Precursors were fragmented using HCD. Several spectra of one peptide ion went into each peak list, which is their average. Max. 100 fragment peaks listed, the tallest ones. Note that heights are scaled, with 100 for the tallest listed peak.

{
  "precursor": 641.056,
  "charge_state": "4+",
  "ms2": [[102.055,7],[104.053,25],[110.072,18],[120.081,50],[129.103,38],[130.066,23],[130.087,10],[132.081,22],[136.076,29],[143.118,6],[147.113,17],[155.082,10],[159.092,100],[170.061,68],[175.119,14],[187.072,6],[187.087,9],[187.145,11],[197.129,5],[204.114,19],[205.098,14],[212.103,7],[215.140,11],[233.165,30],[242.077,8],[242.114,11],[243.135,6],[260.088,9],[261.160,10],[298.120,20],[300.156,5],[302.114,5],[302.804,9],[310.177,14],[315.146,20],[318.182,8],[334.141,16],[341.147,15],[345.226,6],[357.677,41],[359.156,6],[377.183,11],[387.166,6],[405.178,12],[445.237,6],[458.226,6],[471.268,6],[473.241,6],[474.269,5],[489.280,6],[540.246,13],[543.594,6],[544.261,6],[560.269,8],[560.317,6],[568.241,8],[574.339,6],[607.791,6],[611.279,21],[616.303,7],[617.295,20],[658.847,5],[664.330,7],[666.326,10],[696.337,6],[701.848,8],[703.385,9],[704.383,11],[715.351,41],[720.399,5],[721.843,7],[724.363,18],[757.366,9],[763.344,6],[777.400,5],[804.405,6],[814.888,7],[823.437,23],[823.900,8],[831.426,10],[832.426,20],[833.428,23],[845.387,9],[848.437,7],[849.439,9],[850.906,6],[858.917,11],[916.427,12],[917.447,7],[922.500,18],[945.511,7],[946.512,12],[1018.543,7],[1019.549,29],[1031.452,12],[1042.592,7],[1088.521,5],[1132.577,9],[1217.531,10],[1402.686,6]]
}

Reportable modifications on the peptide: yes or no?
No, none.

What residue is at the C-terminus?
The residue is lysine (K).

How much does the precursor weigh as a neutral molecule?
Multiplying (m/z − 1.00728) by 4 gives a neutral mass of 2560.195 Da.

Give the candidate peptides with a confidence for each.
WQASAIKDHGHIWDAMPGSYYK
Estimated confidence: secure, 99%

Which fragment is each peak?
imm. M 104.05 | imm. H 110.07 | y1-H2O 129.10 | y1-NH3 130.09 | imm. Y 136.08 | y1 147.11 | imm. W 159.09 | internal PGS 242.11 | b2-NH3 298.12 | y2 310.18 | b2 315.15 | y6²⁺ 357.68 | internal PGSY 405.18 | internal HGHI 445.24 | y3 473.24 | y4 560.27 | internal PGSYY 568.24 | b11-NH3²⁺ 607.79 | b11²⁺ 616.30 | y5 617.30 | b12-NH3²⁺ 664.33 | y6-H2O 696.34 | b13-NH3²⁺ 757.37 | b14-NH3²⁺ 814.89 | y7 845.39 | b15²⁺ 858.92 | y8 916.43 | y9 1031.45 | y19²⁺ 1088.52 | y10 1217.53

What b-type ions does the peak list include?
b2, b11 and b15.